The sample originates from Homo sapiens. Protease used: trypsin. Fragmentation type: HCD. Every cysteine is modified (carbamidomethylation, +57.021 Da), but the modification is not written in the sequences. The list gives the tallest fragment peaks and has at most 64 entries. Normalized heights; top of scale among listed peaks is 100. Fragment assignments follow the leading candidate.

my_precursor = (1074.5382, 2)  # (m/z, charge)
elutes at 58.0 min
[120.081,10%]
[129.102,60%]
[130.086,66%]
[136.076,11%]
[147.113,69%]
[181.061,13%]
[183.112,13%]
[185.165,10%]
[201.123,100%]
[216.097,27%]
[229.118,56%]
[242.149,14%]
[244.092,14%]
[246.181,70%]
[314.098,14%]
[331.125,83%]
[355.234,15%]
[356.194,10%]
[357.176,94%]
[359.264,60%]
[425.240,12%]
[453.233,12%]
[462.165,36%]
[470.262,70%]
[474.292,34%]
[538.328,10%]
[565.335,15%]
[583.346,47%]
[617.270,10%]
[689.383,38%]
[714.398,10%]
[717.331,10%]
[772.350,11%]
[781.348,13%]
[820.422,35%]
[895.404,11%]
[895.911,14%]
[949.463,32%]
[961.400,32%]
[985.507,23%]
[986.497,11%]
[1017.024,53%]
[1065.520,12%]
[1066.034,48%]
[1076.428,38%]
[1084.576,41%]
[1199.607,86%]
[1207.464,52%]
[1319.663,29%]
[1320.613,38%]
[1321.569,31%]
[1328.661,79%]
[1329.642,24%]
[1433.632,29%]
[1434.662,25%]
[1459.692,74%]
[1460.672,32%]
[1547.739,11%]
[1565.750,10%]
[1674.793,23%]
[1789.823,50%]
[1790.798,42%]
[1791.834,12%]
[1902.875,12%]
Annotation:
| m/z | ion |
|---|---|
| 201.123 | a2 |
| 357.176 | b3 |
| 1199.607 | b10 |
| 331.125 | int. SQD |
| 1328.661 | b11 |
| 1459.692 | b12 |
| 246.181 | y2 |
| 470.262 | b4 |
| 147.113 | y1 |
| 130.086 | y1-NH3 |
| 359.264 | y3 |
| 129.102 | y1-H2O |
| 229.118 | b2 |
| 1017.024 | y17²⁺ |
| 1789.823 | b15 |
| 1066.034 | prec-NH3²⁺ |
| 583.346 | b5 |
| 1084.576 | b9 |
| 689.383 | y6 |
| 462.165 | int. MSQD |
| 820.422 | y7 |
| 474.292 | y4 |
| 949.463 | y8 |
| 1319.663 | y11 |
| 216.097 | int. SQ |
| 1674.793 | b14 |
| 985.507 | b8 |
| 355.234 | int. LQL |
| 565.335 | b5-H2O |
| 242.149 | int. LQ |
| 895.911 | b15²⁺ iso1 |
| 244.092 | int. QD |
| 453.233 | b4-NH3 |
| 1902.875 | b16 |
| 1065.520 | prec-H2O²⁺ |
| 895.404 | b15²⁺ |
Hits:
1) N(+0.98)LQLLMDRVDEMSQDIVK [99%]
Precursor error: +0.7 ppm
Explained intensity: 75%